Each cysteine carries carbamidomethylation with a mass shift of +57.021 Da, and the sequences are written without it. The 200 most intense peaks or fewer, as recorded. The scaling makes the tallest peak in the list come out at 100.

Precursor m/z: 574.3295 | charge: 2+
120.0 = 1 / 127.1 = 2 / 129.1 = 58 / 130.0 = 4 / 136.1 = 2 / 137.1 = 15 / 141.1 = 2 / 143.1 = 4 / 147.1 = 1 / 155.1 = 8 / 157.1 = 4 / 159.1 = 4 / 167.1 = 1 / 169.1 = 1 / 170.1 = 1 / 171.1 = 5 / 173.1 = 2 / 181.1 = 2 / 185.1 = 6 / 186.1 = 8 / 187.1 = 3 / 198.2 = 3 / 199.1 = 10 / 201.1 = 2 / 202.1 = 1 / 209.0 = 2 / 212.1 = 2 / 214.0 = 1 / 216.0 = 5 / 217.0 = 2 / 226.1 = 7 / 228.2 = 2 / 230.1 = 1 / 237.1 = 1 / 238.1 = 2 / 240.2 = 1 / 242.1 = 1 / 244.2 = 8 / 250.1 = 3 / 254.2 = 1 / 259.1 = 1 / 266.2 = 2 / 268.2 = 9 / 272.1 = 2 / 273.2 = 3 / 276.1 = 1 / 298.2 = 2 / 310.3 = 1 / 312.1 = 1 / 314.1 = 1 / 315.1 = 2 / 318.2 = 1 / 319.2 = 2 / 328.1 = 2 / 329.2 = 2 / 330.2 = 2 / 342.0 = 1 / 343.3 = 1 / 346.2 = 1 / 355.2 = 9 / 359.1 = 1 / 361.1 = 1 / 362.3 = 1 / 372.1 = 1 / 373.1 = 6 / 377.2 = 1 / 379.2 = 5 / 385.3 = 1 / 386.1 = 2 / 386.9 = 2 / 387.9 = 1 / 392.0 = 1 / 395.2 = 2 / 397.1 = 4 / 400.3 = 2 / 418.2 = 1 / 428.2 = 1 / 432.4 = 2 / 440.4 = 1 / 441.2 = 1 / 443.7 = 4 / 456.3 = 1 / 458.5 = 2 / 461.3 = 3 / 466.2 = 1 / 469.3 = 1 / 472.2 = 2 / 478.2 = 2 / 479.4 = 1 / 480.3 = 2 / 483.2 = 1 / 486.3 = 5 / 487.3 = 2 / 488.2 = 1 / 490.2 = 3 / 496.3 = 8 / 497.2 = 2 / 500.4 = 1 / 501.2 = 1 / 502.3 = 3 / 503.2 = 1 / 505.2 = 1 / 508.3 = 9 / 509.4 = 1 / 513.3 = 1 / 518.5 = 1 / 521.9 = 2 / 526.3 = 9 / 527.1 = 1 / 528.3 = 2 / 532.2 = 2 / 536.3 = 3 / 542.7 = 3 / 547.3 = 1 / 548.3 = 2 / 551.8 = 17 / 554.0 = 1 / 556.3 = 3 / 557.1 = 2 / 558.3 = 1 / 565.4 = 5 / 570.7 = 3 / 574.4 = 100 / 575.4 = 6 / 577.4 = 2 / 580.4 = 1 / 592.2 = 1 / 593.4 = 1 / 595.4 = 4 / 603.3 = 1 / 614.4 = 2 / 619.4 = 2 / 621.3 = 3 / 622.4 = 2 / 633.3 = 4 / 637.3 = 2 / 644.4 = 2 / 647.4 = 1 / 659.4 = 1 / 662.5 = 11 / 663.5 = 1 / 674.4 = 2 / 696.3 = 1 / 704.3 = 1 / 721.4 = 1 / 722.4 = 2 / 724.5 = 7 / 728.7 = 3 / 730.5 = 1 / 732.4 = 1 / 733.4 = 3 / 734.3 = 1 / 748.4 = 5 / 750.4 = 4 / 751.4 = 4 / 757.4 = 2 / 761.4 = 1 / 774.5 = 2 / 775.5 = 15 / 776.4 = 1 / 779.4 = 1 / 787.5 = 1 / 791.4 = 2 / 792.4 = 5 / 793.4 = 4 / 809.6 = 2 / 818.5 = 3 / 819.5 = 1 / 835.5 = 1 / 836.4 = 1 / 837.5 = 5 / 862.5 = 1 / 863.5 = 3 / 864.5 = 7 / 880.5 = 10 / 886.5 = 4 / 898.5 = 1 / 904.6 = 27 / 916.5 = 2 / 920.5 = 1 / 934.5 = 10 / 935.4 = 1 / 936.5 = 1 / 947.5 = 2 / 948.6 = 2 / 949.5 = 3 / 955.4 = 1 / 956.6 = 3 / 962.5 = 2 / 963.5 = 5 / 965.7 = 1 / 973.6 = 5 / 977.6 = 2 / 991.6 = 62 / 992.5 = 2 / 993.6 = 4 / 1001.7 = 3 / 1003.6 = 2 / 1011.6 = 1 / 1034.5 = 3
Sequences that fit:
- RSRHGPGRPK (prob. 90%)
Mods: none; Elemental formula: C47H82N22O12; Monoisotopic mass: 1146.6483 Da; Error: -3.3 ppm; Backbone bonds with an ion: 3 of 9; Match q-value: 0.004; Protein's organism: Homo sapiens; Measured neutral mass: 1146.644 Da; Residues the ladder does not order: R3-P9
Annotation: [(904.6, "y8"), (991.6, "y9"), (496.3, "y9²⁺"), (1001.7, "b9"), (674.4, "b6-NH3"), (129.1, "a1"), (565.4, "prec-H2O²⁺"), (992.5, "y9 M+1")]

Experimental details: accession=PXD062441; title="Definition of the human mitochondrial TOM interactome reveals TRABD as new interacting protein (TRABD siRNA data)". The analysed material came from Homo sapiens. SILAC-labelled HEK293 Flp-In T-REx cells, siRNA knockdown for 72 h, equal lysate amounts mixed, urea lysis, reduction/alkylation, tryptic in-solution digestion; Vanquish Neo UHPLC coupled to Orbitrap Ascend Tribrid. Cleaved with trypsin. Instrument = Orbitrap Ascend; fragmentation = HCD. Fragment masses are of low resolution, good to about 0.5 m/z.